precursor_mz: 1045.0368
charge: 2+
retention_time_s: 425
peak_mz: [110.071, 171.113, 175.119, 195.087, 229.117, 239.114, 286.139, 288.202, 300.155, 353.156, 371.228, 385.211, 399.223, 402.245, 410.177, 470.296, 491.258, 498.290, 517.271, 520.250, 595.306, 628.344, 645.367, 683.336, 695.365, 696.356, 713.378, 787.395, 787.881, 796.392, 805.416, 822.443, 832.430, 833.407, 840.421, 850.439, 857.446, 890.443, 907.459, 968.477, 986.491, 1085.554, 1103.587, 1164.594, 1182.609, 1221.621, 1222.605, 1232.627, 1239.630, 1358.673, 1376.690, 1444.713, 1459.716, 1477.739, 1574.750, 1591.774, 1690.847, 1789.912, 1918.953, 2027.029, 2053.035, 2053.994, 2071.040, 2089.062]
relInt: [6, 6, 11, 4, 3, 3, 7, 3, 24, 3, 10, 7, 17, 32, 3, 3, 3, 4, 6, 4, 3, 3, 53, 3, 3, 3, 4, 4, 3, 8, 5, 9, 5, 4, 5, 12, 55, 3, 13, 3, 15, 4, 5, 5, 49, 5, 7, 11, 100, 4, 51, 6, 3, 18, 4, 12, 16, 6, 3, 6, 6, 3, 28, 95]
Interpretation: LGEVVNTHGPVEPDKDNIR, confident
Chemical formula: C89H145N27O31 | Mass error: -0.4 ppm
Peak annotations: [(110.071, "imm. H"), (171.113, "b2"), (175.119, "y1"), (195.087, "internal HG"), (229.117, "internal EV"), (239.114, "internal TH"), (286.139, "internal GEV"), (288.202, "y2"), (300.155, "b3"), (353.156, "internal NTH"), (371.228, "a4"), (399.223, "b4"), (402.245, "y3"), (410.177, "internal NTHG"), (470.296, "a5"), (498.290, "b5"), (517.271, "y4"), (595.306, "b6-NH3"), (628.344, "y5-NH3"), (645.367, "y5"), (683.336, "internal PDKDNI"), (695.365, "b7-H2O"), (696.356, "b7-NH3"), (713.378, "b7"), (787.395, "y14-H2O^2"), (787.881, "y14-NH3^2"), (796.392, "y14^2"), (822.443, "a8"), (832.430, "b8-H2O"), (833.407, "b8-NH3"), (840.421, "y7-NH3"), (850.439, "b8"), (857.446, "y7"), (890.443, "b9-NH3"), (907.459, "b9"), (968.477, "y8-H2O"), (986.491, "y8"), (1085.554, "y9"), (1103.587, "b11"), (1164.594, "y10-H2O"), (1182.609, "y10"), (1221.621, "y11-H2O"), (1222.605, "y11-NH3"), (1232.627, "b12"), (1239.630, "y11"), (1358.673, "y12-H2O"), (1376.690, "y12"), (1444.713, "b14"), (1459.716, "y13-H2O"), (1477.739, "y13"), (1574.750, "y14-NH3"), (1591.774, "y14"), (1690.847, "y15"), (1789.912, "y16"), (1918.953, "y17"), (2089.062, "precursor")]

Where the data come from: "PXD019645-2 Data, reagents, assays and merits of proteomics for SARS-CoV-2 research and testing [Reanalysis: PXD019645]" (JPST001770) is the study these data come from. The protease here was trypsin. The peptides were measured on Orbitrap Fusion Lumos.